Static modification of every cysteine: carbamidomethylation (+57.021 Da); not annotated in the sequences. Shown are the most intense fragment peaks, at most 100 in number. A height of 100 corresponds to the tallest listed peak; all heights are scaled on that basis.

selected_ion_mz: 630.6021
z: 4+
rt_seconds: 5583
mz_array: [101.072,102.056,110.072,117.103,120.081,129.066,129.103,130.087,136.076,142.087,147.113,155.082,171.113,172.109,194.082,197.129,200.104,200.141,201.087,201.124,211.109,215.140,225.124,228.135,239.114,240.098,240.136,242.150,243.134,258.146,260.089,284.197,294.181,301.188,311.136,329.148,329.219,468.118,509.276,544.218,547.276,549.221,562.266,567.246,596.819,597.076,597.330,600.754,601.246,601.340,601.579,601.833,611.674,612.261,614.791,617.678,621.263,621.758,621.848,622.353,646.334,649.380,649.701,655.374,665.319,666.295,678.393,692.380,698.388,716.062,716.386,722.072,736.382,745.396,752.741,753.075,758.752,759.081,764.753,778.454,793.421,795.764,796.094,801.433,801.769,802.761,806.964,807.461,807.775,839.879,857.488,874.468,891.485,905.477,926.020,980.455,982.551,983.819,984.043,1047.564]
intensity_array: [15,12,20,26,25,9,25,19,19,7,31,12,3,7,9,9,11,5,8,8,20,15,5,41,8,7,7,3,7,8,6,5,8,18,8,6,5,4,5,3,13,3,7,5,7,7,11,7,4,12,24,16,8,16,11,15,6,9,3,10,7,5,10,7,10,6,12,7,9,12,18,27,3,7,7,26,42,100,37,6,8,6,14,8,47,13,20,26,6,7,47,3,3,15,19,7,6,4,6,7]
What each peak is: imm(Q) at 101.07, imm(E) at 102.06, imm(H) at 110.07, y1-H2O at 129.10, y1-NH3 at 130.09, y1 at 147.11, a2 at 200.14, b2-NH3 at 211.11, b2 at 228.14, y2-H2O at 258.15, int. QAE-H2O at 311.14, int. QAE at 329.15, y17+++ at 617.68, y18+++ at 655.37, y12++ at 678.39, y19+++ at 698.39, y20+++ at 722.07, y21+++ at 764.75, y14++ at 778.45, y15++ at 806.96, y15++ iso1 at 807.46, y16++ at 857.49, y17++ at 926.02, y18++ at 982.55
Matches:
1. VQQAELHTGSLPRIQSTALRGEK	90%
PTMs: none; Elemental formula: C107H183N35O35; Calculated mass: 2518.3616 Da; Explained intensity: 34%; Bond coverage: 10 of 22; Protein match: Acetyl-CoA carboxylase 1 (ACACA, Q13085); Protein positions: 826-848; Species: Homo sapiens; Residues whose order the peaks leave open: V1-Q2, S10-L11, P12-E22

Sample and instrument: Organism of origin: Homo sapiens. The sample was digested using trypsin. Fragmentation = HCD.